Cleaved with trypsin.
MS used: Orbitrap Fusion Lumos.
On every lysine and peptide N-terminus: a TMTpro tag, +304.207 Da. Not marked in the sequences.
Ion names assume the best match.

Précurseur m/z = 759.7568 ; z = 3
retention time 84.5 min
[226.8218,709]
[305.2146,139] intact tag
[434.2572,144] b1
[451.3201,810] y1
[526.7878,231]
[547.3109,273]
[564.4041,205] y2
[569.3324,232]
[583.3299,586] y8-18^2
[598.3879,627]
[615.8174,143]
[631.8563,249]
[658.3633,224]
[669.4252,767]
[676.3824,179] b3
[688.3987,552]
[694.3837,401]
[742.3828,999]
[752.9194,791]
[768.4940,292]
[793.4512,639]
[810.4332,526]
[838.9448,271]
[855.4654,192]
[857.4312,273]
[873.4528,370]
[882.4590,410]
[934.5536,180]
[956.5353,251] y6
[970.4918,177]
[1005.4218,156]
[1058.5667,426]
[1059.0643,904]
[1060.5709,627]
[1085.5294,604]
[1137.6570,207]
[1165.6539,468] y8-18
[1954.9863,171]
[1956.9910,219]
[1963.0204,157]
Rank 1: EIEFASLNIPASDIK + a sodium ion in place of a proton (+21.982 Da) (site open) (0.40)
Measured neutral mass: 2276.249 Da